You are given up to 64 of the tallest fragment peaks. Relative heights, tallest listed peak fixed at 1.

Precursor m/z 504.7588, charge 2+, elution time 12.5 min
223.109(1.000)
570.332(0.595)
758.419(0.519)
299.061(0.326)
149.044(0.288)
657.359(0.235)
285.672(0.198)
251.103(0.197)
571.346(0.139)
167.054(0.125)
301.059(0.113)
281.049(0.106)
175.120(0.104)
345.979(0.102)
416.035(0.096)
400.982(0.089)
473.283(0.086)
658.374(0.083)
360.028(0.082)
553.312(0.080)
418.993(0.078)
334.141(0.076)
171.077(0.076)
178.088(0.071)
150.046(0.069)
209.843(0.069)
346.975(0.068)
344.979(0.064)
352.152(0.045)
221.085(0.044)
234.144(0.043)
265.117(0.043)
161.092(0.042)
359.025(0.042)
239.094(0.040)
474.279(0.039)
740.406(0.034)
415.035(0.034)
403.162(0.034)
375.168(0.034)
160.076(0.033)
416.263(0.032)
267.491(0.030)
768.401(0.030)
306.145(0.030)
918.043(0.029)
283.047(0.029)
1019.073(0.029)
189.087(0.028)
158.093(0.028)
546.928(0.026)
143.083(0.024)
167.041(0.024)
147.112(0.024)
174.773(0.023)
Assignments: y1 +R at 175.120, y3 +LQ at 416.263, y4 +G at 473.283, y5 +P at 570.332, y5^2 at 285.672, y6 +S at 657.359, y7 +T at 758.419, b2 +SY at 251.103, b3 +T at 352.152, y1-NH3 at 158.093, y5-NH3 at 553.312, y7-H2O at 740.406, b3-H2O at 334.141, a2 at 223.109, TS-CO internal at 161.092, TS-H2O internal at 171.077, TS internal at 189.087, YT internal at 265.117
Putative peptide: SYTSPGLQR (confident, 99%)
PTMs: none
Calculated mass: 1007.5036 Da
Intensity explained: 57%
Cleavages seen: 6 of 8
Source protein: Mucin-6 (MUC6, Q6W4X9)
Location: 23-31
Species: Homo sapiens
Observed mass: 1007.503 Da
Stretches of unproven order: S1-Y2, L7-Q8

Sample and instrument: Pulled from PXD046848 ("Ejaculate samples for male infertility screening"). organism=Homo sapiens. Conditions of this sample: material: seminal plasma; clinical group: healthy normozoospermic fertile. Peptides were produced with trypsin as the protease. The experiment used Q Exactive HF as its mass spectrometer.